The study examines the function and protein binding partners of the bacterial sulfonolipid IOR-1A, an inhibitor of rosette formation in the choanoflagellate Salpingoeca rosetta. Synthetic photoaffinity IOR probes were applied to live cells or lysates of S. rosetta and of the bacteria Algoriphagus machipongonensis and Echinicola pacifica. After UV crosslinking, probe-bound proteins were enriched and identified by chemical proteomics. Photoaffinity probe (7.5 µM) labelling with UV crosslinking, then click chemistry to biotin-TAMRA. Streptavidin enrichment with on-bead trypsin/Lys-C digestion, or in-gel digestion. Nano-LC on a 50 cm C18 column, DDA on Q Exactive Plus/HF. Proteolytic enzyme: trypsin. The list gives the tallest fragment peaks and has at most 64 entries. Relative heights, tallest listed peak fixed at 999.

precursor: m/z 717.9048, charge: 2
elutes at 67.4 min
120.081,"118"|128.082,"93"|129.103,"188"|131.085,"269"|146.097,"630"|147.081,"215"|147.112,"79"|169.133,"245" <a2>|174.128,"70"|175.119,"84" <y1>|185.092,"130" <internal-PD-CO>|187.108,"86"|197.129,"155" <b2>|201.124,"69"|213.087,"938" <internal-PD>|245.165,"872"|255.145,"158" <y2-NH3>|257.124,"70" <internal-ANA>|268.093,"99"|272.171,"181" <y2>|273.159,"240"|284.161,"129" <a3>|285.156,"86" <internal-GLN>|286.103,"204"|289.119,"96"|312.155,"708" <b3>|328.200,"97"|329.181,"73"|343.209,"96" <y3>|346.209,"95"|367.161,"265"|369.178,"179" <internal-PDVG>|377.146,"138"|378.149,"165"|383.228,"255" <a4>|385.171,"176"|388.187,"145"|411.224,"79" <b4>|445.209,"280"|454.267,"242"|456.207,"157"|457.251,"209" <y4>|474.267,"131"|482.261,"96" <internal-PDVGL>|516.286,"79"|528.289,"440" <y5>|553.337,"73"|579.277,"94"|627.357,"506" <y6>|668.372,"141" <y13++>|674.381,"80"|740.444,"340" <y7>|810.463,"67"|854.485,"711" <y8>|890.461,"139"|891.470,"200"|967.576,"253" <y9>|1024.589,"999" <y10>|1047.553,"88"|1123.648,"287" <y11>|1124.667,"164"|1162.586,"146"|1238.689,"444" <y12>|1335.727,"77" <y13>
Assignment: VPDVGLNLVANAPR (confidence 0.99)
Modified residues: none
Precursor mass error: -2.8 ppm
Share of listed intensity explained: 55%
Bond coverage: 13 of 13
Order not shown by the fragments: none